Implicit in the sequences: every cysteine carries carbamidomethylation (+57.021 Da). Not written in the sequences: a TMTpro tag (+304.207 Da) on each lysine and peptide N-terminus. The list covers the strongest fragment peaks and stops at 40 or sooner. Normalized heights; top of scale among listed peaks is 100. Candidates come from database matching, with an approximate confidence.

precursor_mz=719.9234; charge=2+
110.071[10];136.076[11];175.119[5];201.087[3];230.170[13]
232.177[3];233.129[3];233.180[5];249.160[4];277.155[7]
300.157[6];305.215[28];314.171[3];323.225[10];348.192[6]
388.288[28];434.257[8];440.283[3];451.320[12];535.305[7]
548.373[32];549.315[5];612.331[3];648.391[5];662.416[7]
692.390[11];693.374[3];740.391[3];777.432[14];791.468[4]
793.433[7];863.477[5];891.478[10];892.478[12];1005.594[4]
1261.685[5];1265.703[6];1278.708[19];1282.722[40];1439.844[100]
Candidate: ETLENPK
Probability correct: 0.99
Mass error: -0.1 ppm; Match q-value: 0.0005; Taxon: Rattus norvegicus; Neutral mass: 1437.832 Da; Residues the ladder does not order: none
Marked peaks: 548.373: y2, 305.215: tag ion, 777.432: b4, 451.320: y1, 891.478: b5, 434.257: b1, 662.416: y3, 535.305: b2, 648.391: b3, 863.477: a5, 1005.594: y6

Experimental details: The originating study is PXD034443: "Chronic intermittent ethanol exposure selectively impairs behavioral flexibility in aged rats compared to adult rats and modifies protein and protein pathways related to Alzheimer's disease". Sample: Rattus norvegicus. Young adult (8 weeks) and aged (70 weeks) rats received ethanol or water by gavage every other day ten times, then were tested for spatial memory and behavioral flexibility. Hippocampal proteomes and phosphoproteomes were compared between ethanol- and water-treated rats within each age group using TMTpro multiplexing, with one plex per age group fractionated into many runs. Sample conditions: material: hippocampus; time: young adult (8 weeks old at start); tmt mix: ethanol gavage and water gavage rats; fraction: 19. Protease: trypsin. Instrument of acquisition: Q Exactive HF.